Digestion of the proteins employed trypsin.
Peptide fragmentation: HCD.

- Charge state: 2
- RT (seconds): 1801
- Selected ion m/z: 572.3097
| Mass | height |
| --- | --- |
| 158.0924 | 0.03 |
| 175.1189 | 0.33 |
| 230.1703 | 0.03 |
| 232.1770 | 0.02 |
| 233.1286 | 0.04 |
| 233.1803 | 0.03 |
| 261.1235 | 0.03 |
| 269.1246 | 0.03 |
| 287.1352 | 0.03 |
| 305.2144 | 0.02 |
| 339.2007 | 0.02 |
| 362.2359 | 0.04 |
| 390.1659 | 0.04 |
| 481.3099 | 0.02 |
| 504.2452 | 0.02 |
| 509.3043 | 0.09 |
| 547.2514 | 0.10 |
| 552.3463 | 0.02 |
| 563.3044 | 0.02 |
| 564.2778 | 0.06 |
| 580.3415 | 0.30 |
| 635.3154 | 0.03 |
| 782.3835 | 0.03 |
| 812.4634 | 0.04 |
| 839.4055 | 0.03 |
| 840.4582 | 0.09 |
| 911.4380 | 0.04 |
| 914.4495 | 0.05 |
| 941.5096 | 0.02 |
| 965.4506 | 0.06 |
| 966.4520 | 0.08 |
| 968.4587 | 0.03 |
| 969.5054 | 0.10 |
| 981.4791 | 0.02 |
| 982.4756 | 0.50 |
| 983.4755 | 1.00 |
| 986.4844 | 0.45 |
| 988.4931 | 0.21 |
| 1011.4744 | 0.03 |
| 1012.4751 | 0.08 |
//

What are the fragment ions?
y1 (175.1189), b3 (580.3415), b6 (969.5054), y4-NH3 (547.2514), b5 (840.4582), b2 (509.3043), y4 (564.2778), int(PYE) (390.1659), b1 (362.2359), a5 (812.4634), y1-NH3 (158.0924), y2-NH3 (287.1352), y5 (635.3154), y6 (782.3835), a3 (552.3463), precursor-H2O++ (563.3044), a2 (481.3099), tag ion (305.2144), a6 (941.5096)

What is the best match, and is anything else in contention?
(tmtpro)-GFAPYER, very strong, 99%

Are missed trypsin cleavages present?
Zero.

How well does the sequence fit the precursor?
Theoretical m/z = 572.3095, thus error = +0.3 ppm.

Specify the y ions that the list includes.
y1, y4, y5 and y6.

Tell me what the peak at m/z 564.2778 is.
That peak, m/z 564.2778, is y4: the last 4 residues (PYER), charge 1+.